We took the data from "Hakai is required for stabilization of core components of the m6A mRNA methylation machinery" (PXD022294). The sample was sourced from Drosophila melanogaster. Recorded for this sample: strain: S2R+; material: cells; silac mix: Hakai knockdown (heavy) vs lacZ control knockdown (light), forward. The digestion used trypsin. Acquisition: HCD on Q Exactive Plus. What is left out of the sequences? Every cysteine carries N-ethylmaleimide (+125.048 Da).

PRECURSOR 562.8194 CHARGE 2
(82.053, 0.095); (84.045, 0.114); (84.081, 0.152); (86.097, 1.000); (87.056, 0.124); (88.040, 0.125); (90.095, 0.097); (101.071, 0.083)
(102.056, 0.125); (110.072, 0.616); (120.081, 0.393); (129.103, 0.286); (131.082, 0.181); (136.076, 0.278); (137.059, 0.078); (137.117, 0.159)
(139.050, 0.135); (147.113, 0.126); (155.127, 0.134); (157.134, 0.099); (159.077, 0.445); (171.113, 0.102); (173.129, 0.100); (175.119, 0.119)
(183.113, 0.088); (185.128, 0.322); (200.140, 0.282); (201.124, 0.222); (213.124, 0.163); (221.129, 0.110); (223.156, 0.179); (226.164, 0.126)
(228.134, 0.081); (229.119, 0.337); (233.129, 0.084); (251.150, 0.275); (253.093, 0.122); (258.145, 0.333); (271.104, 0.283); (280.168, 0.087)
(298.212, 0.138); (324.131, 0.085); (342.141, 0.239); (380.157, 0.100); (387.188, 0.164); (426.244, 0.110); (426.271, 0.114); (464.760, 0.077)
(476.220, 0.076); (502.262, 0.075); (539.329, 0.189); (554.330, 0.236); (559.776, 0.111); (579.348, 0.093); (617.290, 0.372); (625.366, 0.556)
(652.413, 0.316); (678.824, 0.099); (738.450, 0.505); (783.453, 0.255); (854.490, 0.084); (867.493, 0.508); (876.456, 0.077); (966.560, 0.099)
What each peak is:
y1 +R[Label:13C(6)15N(4)]	185.128
y2 +I	298.212
y3 +Q	426.271
y4 +Q	554.330
y5 +A	625.366
y6 +L	738.450
y7 +E	867.493
y8 +V	966.560
b2 +SA	159.077
b3 +V	258.145
b4 +E	387.188
a2	131.082
immonium E-H2O	84.045
immonium L/I	86.097
immonium Q	101.071
immonium E	102.056
Call: SAVELAQQIR[Label:13C(6)15N(4)] 99%
Modified residues: a heavy SILAC label on R10; Molecular formula: C41[13C]6H83N11[15N]4O16; Monoisotopic mass: 1123.6225 Da; Mass error: +1.6 ppm; Cleavages seen: 8 of 9; Protein: LD38433p (Dmel\CG5112, Q9VBQ5); Residues: 52-61; Stretches of unproven order: S1-A2